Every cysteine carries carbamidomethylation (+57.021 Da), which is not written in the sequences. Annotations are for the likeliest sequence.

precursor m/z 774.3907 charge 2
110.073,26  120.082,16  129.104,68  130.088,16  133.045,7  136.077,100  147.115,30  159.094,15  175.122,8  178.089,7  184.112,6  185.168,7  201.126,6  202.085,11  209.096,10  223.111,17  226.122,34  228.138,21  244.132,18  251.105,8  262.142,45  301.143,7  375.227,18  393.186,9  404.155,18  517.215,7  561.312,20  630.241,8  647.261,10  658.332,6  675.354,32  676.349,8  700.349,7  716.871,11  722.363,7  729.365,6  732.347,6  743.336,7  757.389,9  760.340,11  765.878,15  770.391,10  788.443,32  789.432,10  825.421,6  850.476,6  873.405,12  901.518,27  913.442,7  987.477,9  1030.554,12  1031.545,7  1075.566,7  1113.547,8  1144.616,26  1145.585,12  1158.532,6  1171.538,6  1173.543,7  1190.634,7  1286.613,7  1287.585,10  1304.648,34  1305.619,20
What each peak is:
- 129.104: y1-H2O+
- 130.088: y1-NH3+
- 133.045: imm C(cam)
- 147.115: y1+
- 159.094: imm W
- 226.122: b2-H2O+
- 228.138: internal IN
- 244.132: b2+
- 262.142: y2+
- 375.227: y3+
- 404.155: b3+
- 517.215: internal CNEI
- 561.312: y4+
- 647.261: b5+
- 658.332: y5-NH3+
- 675.354: y5+
- 716.871: y11++
- 760.340: b6+
- 765.878: precursor-NH3++
- 788.443: y6+
- 873.405: b7+
- 901.518: y7+
- 987.477: b8+
- 1030.554: y8+
- 1144.616: y9+
- 1173.543: b9+
- 1286.613: b10+
- 1287.585: y10-NH3+
- 1304.648: y10+
Peptide: DKCNEIINWLDK
Est. probability: 0.99
Not ruled out: n/a
Elemental formula: C67H106N18O22S
Theoretical neutral mass: 1546.7450 Da
Mass error: +14.1 ppm
Share of listed intensity explained: 58%
Cleavages seen: 11 of 11
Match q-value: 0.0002
Termini: one end was not made by the enzyme

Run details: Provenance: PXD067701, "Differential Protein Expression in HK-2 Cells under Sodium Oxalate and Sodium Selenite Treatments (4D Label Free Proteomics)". Biological source: Homo sapiens. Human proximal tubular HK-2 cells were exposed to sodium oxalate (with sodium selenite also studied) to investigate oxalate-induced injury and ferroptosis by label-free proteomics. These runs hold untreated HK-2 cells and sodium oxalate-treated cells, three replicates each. Recorded for this sample: strain: HK-2; material: cells. Digestion protease: trypsin. The fragmentation method was HCD, and the measurements were made on Q Exactive.